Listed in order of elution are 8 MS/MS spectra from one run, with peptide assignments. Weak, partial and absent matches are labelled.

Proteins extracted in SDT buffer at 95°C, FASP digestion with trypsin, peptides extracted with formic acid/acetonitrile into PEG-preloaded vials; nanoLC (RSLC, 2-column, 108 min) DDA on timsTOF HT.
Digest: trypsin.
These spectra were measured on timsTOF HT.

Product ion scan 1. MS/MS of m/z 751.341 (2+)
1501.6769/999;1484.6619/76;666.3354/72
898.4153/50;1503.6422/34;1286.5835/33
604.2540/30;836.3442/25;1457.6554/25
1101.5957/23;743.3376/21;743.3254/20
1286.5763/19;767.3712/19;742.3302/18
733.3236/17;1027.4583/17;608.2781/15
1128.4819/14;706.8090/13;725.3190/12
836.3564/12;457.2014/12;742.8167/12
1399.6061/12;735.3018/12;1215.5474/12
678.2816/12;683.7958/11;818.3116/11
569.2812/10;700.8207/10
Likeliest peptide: TNASTEMTPH[Carbamidomethyl]GGNK
Confidence: 70%
Other possibilities: none close
Precursor neutral mass: 1500.667 Da
Identified fragments: 457.2014 b5-H2O, 569.2812 y5, 604.2540 b6, 608.2781 y11 2+, 666.3354 y6, 678.2816 b13 2+, 700.8207 y13 2+, 735.3018 b7, 742.3302 precursor-H2O 2+, 742.8167 precursor-NH3 2+, 767.3712 y7, 836.3442 b8, 898.4153 y8, 1027.4583 y9, 1215.5474 y11, 1286.5763 y12, 1501.6769 precursor

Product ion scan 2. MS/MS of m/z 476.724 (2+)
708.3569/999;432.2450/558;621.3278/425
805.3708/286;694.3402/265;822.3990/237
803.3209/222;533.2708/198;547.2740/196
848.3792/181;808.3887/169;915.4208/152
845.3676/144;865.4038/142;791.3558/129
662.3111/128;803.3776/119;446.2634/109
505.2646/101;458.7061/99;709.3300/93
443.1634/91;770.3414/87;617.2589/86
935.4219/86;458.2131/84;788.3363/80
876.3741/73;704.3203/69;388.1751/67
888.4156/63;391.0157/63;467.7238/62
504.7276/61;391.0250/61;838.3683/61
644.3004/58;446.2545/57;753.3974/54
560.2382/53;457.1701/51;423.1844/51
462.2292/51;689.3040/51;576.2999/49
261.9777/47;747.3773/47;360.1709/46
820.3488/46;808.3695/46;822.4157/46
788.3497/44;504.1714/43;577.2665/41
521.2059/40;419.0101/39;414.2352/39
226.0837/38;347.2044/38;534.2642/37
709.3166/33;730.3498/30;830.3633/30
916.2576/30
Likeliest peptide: SGNFDP[Oxidation]ATK
Confidence: 70%
Other possibilities: none close
Precursor neutral mass: 951.433 Da
Identified fragments: 414.2352 y4-H2O, 432.2450 y4, 467.7238 precursor-H2O 2+, 504.1714 b5-NH3, 521.2059 b5, 547.2740 y5, 694.3402 y6, 791.3558 y7-NH3, 808.3887 y7, 848.3792 y8-NH3, 865.4038 y8

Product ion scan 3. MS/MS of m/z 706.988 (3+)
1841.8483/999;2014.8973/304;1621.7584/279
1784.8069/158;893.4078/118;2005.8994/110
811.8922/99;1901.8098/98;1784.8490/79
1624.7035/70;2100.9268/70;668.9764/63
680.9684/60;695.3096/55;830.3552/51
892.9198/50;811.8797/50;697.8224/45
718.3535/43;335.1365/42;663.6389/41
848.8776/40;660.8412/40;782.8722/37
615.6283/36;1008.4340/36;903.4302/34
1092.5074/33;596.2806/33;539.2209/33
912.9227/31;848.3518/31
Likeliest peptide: NYGYGEDGK[Carbamidomethyl]HHETNLEAK
Confidence: 15%
Other possibilities: NYGYGEDGKH[Carbamidomethyl]HETNLEAK (prob. 10%); NYGYGEDGKHH[Carbamidomethyl]ETNLEAK (prob. 10%)
The peaks do not settle the modification site.
Precursor neutral mass: 2117.942 Da
Identified fragments, assuming the first: 335.1365 b3, 660.8412 y11 2+, 668.9764 y17 3+, 718.3535 y12 2+, 782.8722 y13 2+, 830.3552 b14 2+, 892.9198 y15 2+, 912.9227 y16-NH3 2+, 1621.7584 y14, 1784.8069 y15, 1841.8483 y16, 1901.8098 b16

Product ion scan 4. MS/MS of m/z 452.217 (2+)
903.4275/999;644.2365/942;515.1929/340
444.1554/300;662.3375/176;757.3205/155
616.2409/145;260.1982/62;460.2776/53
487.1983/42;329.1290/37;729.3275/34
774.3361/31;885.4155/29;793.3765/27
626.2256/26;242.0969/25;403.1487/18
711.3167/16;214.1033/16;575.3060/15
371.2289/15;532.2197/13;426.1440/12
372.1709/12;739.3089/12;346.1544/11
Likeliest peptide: none found
Precursor neutral mass: 902.419 Da

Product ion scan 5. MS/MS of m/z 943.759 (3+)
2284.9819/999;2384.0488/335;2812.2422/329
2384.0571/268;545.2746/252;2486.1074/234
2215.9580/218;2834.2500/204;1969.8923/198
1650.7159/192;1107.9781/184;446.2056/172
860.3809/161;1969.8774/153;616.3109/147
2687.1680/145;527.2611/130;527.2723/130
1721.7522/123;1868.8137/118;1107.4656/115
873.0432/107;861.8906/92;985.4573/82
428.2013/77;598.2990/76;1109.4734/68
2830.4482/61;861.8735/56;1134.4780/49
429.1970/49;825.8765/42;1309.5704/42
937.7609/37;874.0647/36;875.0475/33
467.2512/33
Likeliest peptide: AAAMTVAN[Deamidated]ETFAPEGGDM[Oxidation]DIRPYDGGR
Confidence: 65%
Other possibilities: none close
Precursor neutral mass: 2828.255 Da
Identified fragments: 428.2013 b5-H2O, 446.2056 b5, 467.2512 y8 2+, 527.2611 b6-H2O, 545.2746 b6, 598.2990 b7-H2O, 616.3109 b7, 860.3809 b9, 937.7609 precursor-H2O 3+, 1107.4656 y20 2+, 1134.4780 y21-NH3 2+, 1650.7159 y15, 1721.7522 y16, 1868.8137 y17, 1969.8774 y18, 2284.9819 y21, 2384.0488 y22, 2687.1680 y25

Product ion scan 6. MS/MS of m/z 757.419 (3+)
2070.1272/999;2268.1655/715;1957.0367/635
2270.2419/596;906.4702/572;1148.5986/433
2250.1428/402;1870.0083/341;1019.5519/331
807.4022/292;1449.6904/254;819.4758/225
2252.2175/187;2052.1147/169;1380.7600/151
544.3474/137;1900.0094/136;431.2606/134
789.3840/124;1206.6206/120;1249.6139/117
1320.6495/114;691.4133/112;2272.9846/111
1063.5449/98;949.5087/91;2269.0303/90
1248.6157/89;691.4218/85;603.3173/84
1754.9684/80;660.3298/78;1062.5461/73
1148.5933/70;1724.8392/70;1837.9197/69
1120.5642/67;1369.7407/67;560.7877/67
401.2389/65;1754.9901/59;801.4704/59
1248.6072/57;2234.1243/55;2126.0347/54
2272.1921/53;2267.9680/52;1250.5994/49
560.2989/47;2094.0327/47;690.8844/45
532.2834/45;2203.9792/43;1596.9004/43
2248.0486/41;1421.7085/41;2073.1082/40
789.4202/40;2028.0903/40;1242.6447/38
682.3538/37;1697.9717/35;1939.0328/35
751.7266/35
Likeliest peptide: TVLSN[Deamidated]GTIIKGPAIDTIQNTGR
Confidence: 25%
Other possibilities: none close
Precursor neutral mass: 2269.235 Da
Identified fragments: 401.2389 b4, 789.4202 y7, 1242.6447 y12, 1596.9004 y15, 1697.9717 y16, 1754.9684 y17, 1870.0083 y18, 1939.0328 y19-H2O, 1957.0367 y19, 2052.1147 y20-H2O, 2070.1272 y20, 2270.2419 precursor

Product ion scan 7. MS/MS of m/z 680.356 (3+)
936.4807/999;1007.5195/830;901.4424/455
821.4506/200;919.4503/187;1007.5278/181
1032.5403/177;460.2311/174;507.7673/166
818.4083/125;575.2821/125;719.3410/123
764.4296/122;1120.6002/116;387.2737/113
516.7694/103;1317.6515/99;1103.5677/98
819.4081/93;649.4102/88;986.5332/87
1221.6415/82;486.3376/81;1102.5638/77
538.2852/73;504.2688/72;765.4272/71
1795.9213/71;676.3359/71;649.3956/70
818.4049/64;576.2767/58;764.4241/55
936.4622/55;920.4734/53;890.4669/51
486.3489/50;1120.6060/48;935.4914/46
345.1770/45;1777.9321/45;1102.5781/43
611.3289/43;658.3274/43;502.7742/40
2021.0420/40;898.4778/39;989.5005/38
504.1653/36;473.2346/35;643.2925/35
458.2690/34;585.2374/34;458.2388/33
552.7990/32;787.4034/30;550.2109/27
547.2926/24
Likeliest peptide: DKPSFSGVTLAN[Deamidated]GDYVVIR
Confidence: 99%
Other possibilities: none close
Monoisotopic mass: 2038.0371 Da
Intensity explained: 73%
Precursor neutral mass: 2038.046 Da
Identified fragments: 345.1770 internal SGVT, 387.2737 y3, 460.2311 b9 2+, 486.3376 y4, 504.2688 y9 2+, 507.7673 b10-H2O 2+, 516.7694 b10 2+, 575.2821 b5, 611.3289 y11 2+, 649.4102 y5, 719.3410 b7, 764.4296 y6, 765.4272 y6 13C, 818.4049 b8, 821.4506 y7, 898.4778 y17 2+, 901.4424 b9-H2O, 919.4503 b9, 936.4807 y8, 989.5005 y9-H2O, 1007.5195 y9, 1032.5403 b10, 1102.5781 y10-H2O, 1103.5677 b11, 1120.6002 y10, 1221.6415 y11, 1777.9321 y17-H2O, 1795.9213 y17

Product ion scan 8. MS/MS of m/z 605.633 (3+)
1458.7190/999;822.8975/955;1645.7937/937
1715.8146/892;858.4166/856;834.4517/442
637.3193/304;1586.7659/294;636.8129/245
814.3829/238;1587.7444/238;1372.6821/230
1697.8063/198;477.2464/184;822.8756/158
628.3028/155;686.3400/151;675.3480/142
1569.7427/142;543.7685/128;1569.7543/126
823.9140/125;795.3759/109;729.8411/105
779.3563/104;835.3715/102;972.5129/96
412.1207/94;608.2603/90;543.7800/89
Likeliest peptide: VAGESVWDHPFLWGSK
Confidence: 99%
Other possibilities: none close
Monoisotopic mass: 1813.8788 Da
Intensity explained: 68%
Precursor neutral mass: 1813.877 Da
Identified fragments: 477.2464 y4, 543.7685 y9 2+, 628.3028 y10-NH3 2+, 636.8129 y10 2+, 637.3193 y10 2+ 13C, 686.3400 y11 2+, 814.3829 y14-NH3 2+, 822.8975 y14 2+, 834.4517 y7, 858.4166 y15 2+, 1458.7190 y12, 1569.7543 y13-H2O, 1587.7444 y13, 1697.8063 y15-H2O, 1715.8146 y15